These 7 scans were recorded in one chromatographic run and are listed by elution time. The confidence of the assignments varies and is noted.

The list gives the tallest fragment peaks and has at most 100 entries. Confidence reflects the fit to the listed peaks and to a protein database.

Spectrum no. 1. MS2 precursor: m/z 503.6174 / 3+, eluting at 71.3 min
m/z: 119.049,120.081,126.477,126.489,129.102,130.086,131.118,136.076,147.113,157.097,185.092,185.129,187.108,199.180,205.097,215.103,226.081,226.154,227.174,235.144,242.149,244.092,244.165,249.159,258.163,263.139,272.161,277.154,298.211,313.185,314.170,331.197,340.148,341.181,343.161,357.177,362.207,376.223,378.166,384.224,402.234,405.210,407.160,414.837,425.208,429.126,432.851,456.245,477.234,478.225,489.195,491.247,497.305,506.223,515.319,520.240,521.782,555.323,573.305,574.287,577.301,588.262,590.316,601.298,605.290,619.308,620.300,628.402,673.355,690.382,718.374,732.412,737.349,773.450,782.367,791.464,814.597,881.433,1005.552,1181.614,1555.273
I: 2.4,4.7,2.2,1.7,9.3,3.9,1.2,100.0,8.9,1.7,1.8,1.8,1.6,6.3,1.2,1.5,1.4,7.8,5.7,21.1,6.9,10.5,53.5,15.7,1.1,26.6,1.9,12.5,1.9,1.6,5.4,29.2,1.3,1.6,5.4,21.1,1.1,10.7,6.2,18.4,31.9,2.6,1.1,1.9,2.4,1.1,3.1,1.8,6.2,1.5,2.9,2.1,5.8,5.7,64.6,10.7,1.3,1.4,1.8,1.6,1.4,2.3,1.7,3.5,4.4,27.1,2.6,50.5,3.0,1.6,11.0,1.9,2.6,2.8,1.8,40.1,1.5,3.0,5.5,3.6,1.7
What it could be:
1. VYIQDVYLLASPK 99%
Elemental formula: C72H113N15O20 | Precursor mass error: +1.2 ppm | Cleavages seen: 11 of 12 | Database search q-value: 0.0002 | Source protein: Vacuolar protein sorting-associated protein (SMACR_09548, A0A8S8ZY54)
Fragment annotation: 129.102 is y1-H2O; 130.086 is y1-NH3; 136.076 is Y immonium; 147.113 is y1; 157.097 is y3-H2O++; 185.092 is internal SP; 185.129 is internal LA; 187.108 is internal DV-CO; 199.180 is internal LL-CO; 215.103 is internal DV; 226.154 is y2-H2O; 227.174 is internal LL; 235.144 is a2; 242.149 is internal IQ; 244.092 is internal QD; 244.165 is y2; 249.159 is y5-H2O++; 258.163 is y5++; 263.139 is b2; 272.161 is internal LAS; 277.154 is internal YI; 298.211 is internal LLA; 313.185 is y3-H2O; 314.170 is y3-NH3; 331.197 is y3; 343.161 is internal QDV; 357.177 is internal IQD; 376.223 is b3; 378.166 is internal DVY; 384.224 is y4-H2O; 402.234 is y4; 405.210 is internal YIQ; 456.245 is internal IQDV; 491.247 is internal DVYL; 497.305 is y5-H2O; 506.223 is internal QDVY; 515.319 is y5; 520.240 is internal YIQD; 601.298 is b5-H2O; 619.308 is b5; 628.402 is y6; 690.382 is a6; 718.374 is b6; 773.450 is y7-H2O; 791.464 is y7; 881.433 is b7; 1005.552 is y9

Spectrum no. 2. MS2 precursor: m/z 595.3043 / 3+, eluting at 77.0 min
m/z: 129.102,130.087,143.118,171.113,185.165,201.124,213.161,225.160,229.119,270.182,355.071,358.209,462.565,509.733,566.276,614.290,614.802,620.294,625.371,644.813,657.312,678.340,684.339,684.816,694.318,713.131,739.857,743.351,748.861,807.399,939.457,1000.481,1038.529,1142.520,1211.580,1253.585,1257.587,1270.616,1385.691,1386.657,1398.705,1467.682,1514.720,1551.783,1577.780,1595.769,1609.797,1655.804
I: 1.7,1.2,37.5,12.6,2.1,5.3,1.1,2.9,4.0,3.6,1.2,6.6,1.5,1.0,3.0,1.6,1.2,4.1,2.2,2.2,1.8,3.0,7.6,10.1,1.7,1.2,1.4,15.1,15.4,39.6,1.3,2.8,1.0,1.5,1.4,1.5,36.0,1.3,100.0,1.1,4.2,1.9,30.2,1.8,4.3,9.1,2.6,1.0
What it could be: unidentified

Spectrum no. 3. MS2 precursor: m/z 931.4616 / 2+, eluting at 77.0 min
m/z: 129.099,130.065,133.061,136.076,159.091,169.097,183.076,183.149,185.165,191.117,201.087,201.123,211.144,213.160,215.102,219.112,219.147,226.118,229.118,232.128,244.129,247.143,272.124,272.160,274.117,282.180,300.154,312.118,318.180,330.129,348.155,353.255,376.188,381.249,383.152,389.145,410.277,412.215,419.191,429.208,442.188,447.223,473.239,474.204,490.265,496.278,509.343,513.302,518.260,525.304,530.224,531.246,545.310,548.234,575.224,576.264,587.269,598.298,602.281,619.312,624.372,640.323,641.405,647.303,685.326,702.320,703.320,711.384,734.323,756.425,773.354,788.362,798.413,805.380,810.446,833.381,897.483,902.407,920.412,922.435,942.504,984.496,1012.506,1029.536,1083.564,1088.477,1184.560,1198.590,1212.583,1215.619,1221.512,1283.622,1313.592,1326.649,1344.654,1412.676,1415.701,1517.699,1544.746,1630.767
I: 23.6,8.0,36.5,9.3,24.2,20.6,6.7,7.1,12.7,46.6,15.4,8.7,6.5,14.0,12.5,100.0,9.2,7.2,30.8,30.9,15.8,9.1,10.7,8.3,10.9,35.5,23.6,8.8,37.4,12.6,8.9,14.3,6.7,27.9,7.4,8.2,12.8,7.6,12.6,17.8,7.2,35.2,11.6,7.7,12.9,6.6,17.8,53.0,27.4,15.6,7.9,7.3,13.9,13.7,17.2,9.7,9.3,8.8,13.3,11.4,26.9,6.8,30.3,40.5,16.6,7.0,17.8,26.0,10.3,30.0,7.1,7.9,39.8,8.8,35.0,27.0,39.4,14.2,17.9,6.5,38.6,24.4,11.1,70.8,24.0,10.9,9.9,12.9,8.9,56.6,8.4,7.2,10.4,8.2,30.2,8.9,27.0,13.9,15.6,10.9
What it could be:
1. AFVEAEWSWDKPALVN 99%
Elemental formula: C88H124N20O25 | Precursor mass error: +2.1 ppm | Cleavages seen: 13 of 15 | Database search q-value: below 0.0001 | Source protein: Uncharacterized protein (SMACR_02671, A0A8S9A356)
Fragment annotation: 133.061 is y1; 159.091 is W immonium; 169.097 is internal PA; 183.076 is internal EA-H2O; 185.165 is internal LV-CO; 191.117 is a2; 201.087 is internal EA; 201.123 is internal VE-CO; 213.160 is internal LV; 215.102 is y2-NH3; 219.112 is b2; 219.147 is internal FV-CO; 229.118 is internal VE; 232.128 is y2; 244.129 is internal DK; 247.143 is internal FV; 274.117 is internal WS; 282.180 is internal PAL; 300.154 is internal VEA; 312.118 is internal EAE-H2O; 318.180 is b3; 330.129 is internal EAE; 376.188 is internal FVE; 381.249 is internal PALV; 389.145 is internal SWD; 410.277 is internal KPAL; 412.215 is internal DKPA; 429.208 is b4-H2O; 447.223 is b4; 490.265 is a5; 496.278 is y5-NH3; 513.302 is y5; 518.260 is b5; 575.224 is internal WSWD; 619.312 is a6; 624.372 is y6-NH3; 647.303 is b6; 756.425 is y7; 833.381 is b7; 902.407 is b8-H2O; 920.412 is b8; 942.504 is y8; 1012.506 is y9-NH3; 1029.536 is y9; 1088.477 is b9-H2O; 1198.590 is y10-NH3; 1215.619 is y10; 1221.512 is b10; 1326.649 is y11-H2O; 1344.654 is y11; 1415.701 is y12; 1517.699 is b13; 1544.746 is y13

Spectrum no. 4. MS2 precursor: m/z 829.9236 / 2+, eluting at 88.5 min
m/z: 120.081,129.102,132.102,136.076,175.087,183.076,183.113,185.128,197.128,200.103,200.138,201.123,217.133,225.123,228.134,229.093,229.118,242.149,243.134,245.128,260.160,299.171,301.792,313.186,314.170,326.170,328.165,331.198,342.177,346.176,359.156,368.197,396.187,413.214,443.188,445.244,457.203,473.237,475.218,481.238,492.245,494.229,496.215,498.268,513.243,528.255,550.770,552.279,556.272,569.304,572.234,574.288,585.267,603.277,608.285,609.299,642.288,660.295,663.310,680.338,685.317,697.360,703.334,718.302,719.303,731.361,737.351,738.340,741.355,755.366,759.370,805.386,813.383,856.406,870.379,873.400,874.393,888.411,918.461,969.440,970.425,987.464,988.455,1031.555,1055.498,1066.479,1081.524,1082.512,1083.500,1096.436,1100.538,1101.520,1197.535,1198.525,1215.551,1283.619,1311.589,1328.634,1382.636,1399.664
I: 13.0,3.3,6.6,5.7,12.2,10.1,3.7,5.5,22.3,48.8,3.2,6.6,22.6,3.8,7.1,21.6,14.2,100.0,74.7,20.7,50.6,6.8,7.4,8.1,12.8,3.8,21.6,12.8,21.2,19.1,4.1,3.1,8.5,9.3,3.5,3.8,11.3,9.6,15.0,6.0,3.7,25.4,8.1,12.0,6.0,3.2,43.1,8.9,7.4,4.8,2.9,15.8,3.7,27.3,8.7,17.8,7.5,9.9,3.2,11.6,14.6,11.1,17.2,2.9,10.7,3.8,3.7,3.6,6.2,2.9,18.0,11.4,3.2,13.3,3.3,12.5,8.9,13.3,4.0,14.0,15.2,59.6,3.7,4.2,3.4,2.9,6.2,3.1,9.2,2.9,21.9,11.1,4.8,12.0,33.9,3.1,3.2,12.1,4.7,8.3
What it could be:
1. LDPFTEQGVNNLAQL 99%
Elemental formula: C73H115N19O25 | Precursor mass error: +0.9 ppm | Cleavages seen: 12 of 14 | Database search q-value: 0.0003 | Source protein: Coatomer subunit zeta (SMACR_05829, A0A8S8ZLV3)
Fragment annotation: 120.081 is F immonium; 132.102 is y1; 201.123 is a2; 229.118 is b2; 242.149 is y2-H2O; 243.134 is y2-NH3; 260.160 is y2; 299.171 is internal NLA; 313.186 is y3-H2O; 314.170 is y3-NH3; 326.170 is b3; 328.165 is internal PFT-H2O; 331.198 is y3; 342.177 is internal NNL; 346.176 is internal PFT; 359.156 is internal TEQ; 413.214 is internal NNLA; 445.244 is a4; 473.237 is b4; 475.218 is internal PFTE; 556.272 is b5-H2O; 574.288 is b5; 603.277 is internal PFTEQ; 660.295 is internal PFTEQG; 685.317 is b6-H2O; 703.334 is b6; 813.383 is b7-H2O; 888.411 is b8; 987.464 is b9; 1083.500 is b10-H2O; 1101.520 is b10; 1197.535 is b11-H2O; 1198.525 is b11-NH3; 1215.551 is b11; 1328.634 is b12; 1382.636 is b13-NH3; 1399.664 is b13

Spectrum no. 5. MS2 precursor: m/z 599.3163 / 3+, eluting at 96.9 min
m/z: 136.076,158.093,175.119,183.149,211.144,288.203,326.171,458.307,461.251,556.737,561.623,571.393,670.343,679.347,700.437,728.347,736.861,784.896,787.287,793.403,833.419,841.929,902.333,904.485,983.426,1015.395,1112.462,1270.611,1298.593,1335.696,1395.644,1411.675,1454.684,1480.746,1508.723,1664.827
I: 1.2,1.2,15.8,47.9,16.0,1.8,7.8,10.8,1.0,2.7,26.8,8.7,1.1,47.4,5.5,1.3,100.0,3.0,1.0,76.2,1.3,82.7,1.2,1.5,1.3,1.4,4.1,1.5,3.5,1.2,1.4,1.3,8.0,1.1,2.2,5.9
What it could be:
1. IPIDYSWAQELGLIR, carrying a sodium ion in place of a proton (+21.982 Da) at an undetermined site 90%
Source protein: ATP citrate synthase (acl1, A0A8S8ZNB4)
Fragment annotation: 136.076 is Y immonium; 158.093 is y1-NH3; 175.119 is y1; 183.149 is a2; 211.144 is b2; 288.203 is y2; 458.307 is y4; 561.623 is y14+++; 571.393 is y5; 700.437 is y6; 728.347 is y12-NH3++; 736.861 is y12++; 784.896 is y13-NH3++; 793.403 is y13++; 833.419 is y14-NH3++; 841.929 is y14++; 1335.696 is y11; 1395.644 is b12; 1664.827 is y14-H2O

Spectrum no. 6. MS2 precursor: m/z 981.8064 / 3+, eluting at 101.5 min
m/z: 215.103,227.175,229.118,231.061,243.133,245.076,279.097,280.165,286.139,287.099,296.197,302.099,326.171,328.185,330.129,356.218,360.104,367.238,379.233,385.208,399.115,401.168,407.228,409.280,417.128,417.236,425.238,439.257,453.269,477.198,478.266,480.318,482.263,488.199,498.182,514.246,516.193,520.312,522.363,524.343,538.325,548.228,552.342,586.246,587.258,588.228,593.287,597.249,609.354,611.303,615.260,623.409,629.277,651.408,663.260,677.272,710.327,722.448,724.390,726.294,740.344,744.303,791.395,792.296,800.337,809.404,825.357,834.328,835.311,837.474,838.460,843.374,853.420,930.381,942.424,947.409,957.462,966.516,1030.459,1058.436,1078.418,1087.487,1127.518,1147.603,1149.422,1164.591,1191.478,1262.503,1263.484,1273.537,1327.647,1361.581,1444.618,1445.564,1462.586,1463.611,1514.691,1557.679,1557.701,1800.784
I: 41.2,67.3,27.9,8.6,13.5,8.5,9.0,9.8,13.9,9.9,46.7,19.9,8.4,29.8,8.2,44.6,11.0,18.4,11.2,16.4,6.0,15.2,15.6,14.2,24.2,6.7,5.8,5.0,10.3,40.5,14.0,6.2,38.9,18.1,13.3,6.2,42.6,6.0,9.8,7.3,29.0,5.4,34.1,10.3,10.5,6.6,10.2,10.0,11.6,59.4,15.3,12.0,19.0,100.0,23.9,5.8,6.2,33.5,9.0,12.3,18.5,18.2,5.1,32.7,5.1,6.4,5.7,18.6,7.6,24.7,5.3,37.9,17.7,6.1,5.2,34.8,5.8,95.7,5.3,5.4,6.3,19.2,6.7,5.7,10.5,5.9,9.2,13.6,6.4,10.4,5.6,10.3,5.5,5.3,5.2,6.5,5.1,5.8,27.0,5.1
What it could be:
1. IIEPVVADEPTYDADGNLVDDEGVLDVA 90%
Elemental formula: C128H199N29O50 | Precursor mass error: +1.8 ppm | Cleavages seen: 9 of 27 | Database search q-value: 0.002 | Source protein: Chromatin remodeling complex subunit (SMACR_09332, A0A8S8ZGI1)
Fragment annotation: 227.175 is b2; 286.139 is y3-H2O; 287.099 is internal DGN; 296.197 is internal PVV; 302.099 is internal DAD; 326.171 is internal EPV; 328.185 is internal LVD; 330.129 is internal VDD; 356.218 is b3; 360.104 is internal DDE; 385.208 is internal VVAD; 401.168 is internal DEGV; 417.128 is internal DDEG; 417.236 is y4; 425.238 is internal EPVV; 439.257 is internal IEPV; 453.269 is b4; 477.198 is internal PTYD; 482.263 is internal PVVAD; 524.343 is a5; 552.342 is b5; 611.303 is internal PVVADE; 623.409 is a6; 651.408 is b6; 663.260 is internal PTYDAD; 722.448 is b7; 837.474 is b8; 966.516 is b9

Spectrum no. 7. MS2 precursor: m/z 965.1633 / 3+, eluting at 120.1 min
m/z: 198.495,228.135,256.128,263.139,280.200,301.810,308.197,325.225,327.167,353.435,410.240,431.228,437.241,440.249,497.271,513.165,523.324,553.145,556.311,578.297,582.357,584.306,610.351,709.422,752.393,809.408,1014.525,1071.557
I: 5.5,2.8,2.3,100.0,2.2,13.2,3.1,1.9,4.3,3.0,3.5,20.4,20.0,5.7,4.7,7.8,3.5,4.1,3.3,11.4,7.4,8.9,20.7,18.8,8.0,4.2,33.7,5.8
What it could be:
1. SPAALGIVAQSSNGGVNIDAGPPIEFPAPF 90%
Elemental formula: C131H201N33O41 | Precursor mass error: +0.8 ppm | Cleavages seen: 11 of 29 | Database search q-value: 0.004 | Source protein: ATP citrate synthase (acl2, A0A8S8ZNP2)
Fragment annotation: 228.135 is a3; 256.128 is b3; 263.139 is y2; 308.197 is internal PPI; 327.167 is b4; 410.240 is internal PAALG; 431.228 is y4; 437.241 is internal PPIE; 440.249 is b5; 497.271 is b6; 523.324 is internal PAALGI; 578.297 is y5; 582.357 is a7; 584.306 is internal PPIEF; 610.351 is b7; 709.422 is b8; 1014.525 is y9; 1071.557 is y10

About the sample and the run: The sample derives from Sordaria macrospora. Conditions of this sample: strain: R19027 (wild type); genotype: wild type; genome: PRJNA391581; material: mycelium; time: 7 days; medium: BMM liquid medium; method: trypsin digestion, pH 8. Protein cleavage by trypsin.